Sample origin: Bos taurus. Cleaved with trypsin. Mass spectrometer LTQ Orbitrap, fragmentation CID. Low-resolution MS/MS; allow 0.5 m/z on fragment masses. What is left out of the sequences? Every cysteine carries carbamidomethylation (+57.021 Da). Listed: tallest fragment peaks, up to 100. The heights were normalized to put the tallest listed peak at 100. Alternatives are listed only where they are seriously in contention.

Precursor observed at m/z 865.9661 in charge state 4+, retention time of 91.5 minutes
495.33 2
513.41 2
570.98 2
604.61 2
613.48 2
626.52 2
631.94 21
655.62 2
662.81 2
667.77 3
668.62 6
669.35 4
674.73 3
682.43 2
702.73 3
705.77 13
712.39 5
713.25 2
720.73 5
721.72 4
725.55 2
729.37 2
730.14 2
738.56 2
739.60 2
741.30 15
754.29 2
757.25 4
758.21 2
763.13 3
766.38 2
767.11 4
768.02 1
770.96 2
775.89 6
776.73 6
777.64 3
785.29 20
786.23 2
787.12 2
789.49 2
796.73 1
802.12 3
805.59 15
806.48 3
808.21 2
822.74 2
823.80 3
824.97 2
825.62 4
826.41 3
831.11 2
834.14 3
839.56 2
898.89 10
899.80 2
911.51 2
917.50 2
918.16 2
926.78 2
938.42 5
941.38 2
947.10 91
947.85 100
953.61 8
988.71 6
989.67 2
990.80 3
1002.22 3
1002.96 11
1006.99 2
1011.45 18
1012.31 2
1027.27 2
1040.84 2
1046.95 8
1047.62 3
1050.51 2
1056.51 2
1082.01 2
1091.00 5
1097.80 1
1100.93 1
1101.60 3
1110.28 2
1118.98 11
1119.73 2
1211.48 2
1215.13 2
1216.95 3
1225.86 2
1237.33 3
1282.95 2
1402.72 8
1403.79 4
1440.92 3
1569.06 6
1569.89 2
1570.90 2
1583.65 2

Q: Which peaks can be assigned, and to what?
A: y13++ (705.77), y14++ +A (741.30), y15++ +E (805.59), y17++ +SV (898.89), y18++ +P (947.10), y18+++ (631.94), y19++ +Q (1011.45), y20++ +A (1046.95), y22++ +GS (1118.98), b7+ (712.39), b9+ +QL (953.61), b12+ +SGQ (1225.86), b15+ +GSA (1440.92), b16+ +Q (1569.06), b16++ (785.29), b7+ isotope (713.25), b16+ isotope (1569.89)

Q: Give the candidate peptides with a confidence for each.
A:
  KILSAQAQLSGQGSAQPSVEAPATPRPTATQLTR | good, 90%